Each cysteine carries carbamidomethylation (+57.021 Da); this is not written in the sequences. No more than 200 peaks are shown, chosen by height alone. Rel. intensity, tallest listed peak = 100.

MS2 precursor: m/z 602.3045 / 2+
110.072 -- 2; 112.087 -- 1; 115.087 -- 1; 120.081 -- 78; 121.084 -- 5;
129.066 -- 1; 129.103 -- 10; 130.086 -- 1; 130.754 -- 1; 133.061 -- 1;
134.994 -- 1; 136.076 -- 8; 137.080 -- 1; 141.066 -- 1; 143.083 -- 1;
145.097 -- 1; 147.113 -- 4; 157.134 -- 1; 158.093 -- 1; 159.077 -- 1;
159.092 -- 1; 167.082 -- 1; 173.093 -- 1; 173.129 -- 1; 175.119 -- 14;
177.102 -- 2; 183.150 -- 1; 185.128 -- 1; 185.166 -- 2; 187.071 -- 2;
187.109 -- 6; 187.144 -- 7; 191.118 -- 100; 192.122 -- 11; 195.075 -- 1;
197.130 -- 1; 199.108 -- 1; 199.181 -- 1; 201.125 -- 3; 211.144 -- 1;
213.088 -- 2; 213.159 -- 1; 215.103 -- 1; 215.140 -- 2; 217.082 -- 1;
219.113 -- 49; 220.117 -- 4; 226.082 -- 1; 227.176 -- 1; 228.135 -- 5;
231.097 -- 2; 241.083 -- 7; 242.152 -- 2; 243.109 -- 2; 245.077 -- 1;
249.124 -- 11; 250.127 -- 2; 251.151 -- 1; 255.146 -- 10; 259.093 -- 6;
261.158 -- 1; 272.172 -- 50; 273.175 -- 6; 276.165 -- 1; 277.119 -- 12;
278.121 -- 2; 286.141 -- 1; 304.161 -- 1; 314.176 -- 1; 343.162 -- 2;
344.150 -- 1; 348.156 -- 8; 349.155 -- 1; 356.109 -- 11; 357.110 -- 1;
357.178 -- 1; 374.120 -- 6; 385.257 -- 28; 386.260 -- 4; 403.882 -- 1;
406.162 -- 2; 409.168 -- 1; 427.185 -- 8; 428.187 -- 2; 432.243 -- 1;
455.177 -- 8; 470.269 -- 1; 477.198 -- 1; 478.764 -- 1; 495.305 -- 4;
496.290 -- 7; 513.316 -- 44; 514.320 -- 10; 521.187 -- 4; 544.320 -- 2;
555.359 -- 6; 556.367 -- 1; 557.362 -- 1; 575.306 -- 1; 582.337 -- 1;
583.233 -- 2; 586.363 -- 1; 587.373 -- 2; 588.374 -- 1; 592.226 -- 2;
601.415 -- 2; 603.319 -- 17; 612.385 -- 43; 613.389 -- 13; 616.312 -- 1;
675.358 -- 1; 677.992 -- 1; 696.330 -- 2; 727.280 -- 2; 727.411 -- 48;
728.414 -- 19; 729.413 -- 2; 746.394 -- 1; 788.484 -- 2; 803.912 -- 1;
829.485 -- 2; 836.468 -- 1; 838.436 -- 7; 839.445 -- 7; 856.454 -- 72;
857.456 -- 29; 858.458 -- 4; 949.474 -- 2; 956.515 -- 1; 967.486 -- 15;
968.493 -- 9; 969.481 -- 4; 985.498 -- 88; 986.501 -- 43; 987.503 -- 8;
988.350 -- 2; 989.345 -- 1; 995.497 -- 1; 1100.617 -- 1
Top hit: AFEEDVQLPR (0.99)
Formula: C53H82N14O18
Mass error: +1.1 ppm
Intensity explained: 85%
Cleavages seen: 8 of 9
Protein match: G-protein coupled receptor family C group 5 member B (GPRC5B, Q9NZH0)
Species: Homo sapiens
Neutral mass: 1202.594 Da
Peak assignments: 112.087 -> imm. R-NH3 | 120.081 -> imm. F | 121.084 -> imm. F iso1 | 158.093 -> y1-NH3 | 175.119 -> y1 | 183.150 -> int. LP-CO | 187.109 -> int. DV-CO | 191.118 -> a2 | 192.122 -> a2 iso1 | 211.144 -> int. LP | 215.103 -> int. DV | 217.082 -> int. ED-CO | 219.113 -> b2 | 220.117 -> b2 iso1 | 228.135 -> int. VQ | 231.097 -> int. EE-CO | 241.083 -> int. EE-H2O | 242.152 -> int. QL | 245.077 -> int. ED | 249.124 -> int. FE-CO | 250.127 -> int. FE-CO iso1 | 255.146 -> y2-NH3 | 259.093 -> int. EE | 272.172 -> y2 | 273.175 -> y2 iso1 | 277.119 -> int. FE | 278.121 -> int. FE iso1 | 343.162 -> int. DVQ | 348.156 -> b3 | 356.109 -> int. EED-H2O | 357.110 -> int. EED-H2O iso1 | 374.120 -> int. EED | 385.257 -> y3 | 386.260 -> y3 iso1 | 406.162 -> int. FEE | 477.198 -> b4 | 495.305 -> y4-H2O | 496.290 -> y4-NH3 | 513.316 -> y4 | 514.320 -> y4 iso1 | 521.187 -> int. FEED | 592.226 -> b5 | 612.385 -> y5 | 613.389 -> y5 iso1 | 727.411 -> y6 | 728.414 -> y6 iso1 | 729.413 -> y6 iso2 | 838.436 -> y7-H2O | 839.445 -> y7-H2O iso1 | 856.454 -> y7 | 857.456 -> y7 iso1 | 858.458 -> y7 iso2 | 967.486 -> y8-H2O | 968.493 -> y8-H2O iso1 | 985.498 -> y8 | 986.501 -> y8 iso1 | 987.503 -> y8 iso2

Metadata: The sample was obtained from Homo sapiens. Tandem mass spectra were obtained by HCD.